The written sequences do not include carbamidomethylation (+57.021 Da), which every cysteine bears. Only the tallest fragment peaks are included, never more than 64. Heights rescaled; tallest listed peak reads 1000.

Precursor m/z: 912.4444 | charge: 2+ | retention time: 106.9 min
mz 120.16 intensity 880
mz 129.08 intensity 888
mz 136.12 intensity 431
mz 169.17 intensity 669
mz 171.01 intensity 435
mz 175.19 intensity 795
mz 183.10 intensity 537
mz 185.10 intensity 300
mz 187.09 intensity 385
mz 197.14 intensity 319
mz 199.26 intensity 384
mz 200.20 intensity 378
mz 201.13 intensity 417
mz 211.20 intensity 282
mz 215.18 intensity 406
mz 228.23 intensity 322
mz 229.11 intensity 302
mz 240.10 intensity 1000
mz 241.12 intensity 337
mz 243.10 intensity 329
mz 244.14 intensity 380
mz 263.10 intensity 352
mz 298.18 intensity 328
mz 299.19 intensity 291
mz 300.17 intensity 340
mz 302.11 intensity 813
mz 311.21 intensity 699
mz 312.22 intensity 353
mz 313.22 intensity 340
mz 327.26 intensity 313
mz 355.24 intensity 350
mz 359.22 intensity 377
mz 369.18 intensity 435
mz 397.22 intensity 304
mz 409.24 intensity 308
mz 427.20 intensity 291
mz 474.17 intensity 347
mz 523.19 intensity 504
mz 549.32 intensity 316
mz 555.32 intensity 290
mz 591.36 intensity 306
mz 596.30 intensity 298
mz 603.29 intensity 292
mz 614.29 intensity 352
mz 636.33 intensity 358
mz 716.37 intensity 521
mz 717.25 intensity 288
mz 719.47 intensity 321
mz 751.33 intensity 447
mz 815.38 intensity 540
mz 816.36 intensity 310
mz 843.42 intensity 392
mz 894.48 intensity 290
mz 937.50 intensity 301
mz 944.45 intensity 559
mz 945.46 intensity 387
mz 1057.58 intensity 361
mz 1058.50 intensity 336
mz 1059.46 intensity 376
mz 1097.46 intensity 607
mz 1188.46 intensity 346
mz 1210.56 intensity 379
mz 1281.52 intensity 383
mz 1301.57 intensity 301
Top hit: DADLQAICSMGINLFR
Est. probability: 0.99
Modified residues: only the fixed ones; Molecular formula: C77H126N22O25S2; Calculated mass: 1822.8706 Da; Error: +2.0 ppm; Matched intensity: 23%; Cleavages seen: 9 of 15; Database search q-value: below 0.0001; Precursor neutral mass: 1822.874 Da
Assignments: 120.16 -> immonium F | 302.11 -> b3 | 175.19 -> y1 | 1097.46 -> y9 | 187.09 -> b2 | 1281.52 -> y11 | 1210.56 -> y10 | 614.29 -> b6 | 719.47 -> y6 | 549.32 -> y4 | 397.22 -> b4-H2O | 937.50 -> y8 | 596.30 -> b6-H2O

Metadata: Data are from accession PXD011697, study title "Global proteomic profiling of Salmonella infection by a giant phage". Material from Salmonella phage SPN3US was analysed. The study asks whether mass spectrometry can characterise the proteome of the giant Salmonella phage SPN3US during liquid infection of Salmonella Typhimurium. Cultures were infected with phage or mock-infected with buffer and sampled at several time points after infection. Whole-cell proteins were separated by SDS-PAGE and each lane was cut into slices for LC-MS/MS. Recorded for this sample: material: cells; medium: M9CA medium with glucose. Protease: trypsin. MS used: Orbitrap Fusion Lumos. Fragments were measured at unit resolution, so match them within 0.5 m/z.